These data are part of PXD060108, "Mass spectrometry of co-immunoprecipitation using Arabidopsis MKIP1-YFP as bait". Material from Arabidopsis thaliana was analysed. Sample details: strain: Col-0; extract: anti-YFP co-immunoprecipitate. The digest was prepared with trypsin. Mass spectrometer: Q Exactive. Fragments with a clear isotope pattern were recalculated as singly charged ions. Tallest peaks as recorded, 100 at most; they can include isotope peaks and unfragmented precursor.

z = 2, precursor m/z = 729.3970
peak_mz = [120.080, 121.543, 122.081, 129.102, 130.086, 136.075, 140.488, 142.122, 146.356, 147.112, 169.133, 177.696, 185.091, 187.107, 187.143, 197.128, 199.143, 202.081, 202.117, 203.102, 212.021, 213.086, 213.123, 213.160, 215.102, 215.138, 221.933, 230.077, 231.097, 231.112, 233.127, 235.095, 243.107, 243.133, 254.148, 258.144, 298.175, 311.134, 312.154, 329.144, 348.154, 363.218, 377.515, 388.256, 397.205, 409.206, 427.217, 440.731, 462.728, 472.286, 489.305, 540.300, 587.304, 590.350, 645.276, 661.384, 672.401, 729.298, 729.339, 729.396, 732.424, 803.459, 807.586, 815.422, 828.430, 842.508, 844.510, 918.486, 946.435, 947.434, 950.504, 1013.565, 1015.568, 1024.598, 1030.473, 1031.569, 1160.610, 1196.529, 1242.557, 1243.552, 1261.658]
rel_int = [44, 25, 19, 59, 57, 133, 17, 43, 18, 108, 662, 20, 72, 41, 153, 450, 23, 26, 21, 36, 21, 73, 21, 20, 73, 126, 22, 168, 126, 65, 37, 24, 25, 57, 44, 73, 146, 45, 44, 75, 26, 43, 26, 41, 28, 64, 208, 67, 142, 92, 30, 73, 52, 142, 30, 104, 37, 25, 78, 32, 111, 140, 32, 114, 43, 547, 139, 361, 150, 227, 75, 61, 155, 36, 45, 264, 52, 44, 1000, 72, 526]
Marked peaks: 129.102 -> y1-H2O, 130.086 -> y1-NH3, 147.112 -> y1, 169.133 -> a2, 185.091 -> internal-TT-H2O, 187.143 -> internal-TL-CO, 197.128 -> b2, 203.102 -> internal-TT, 213.086 -> internal-TE-H2O, 215.138 -> internal-TL, 231.097 -> internal-TE, 243.133 -> internal-EL, 258.144 -> y2-NH3, 298.175 -> b3, 329.144 -> internal-DAAA, 388.256 -> y3, 409.206 -> b4-H2O, 427.217 -> b4, 489.305 -> y4, 540.300 -> b5, 590.350 -> y5, 661.384 -> y6, 729.396 -> prec 2+, 732.424 -> y7, 803.459 -> y8, 918.486 -> y9, 1013.565 -> y10-H2O, 1031.569 -> y10, 1160.610 -> y11, 1261.658 -> y12
Ranked matches:
#1 PVTELDAAATTLQK [very strong]
Molecular formula: C63H108N16O23 | Error: +1.5 ppm | Bond coverage: 11 of 13 | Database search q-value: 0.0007 | Order not shown by the fragments: P1-V2, L12-Q13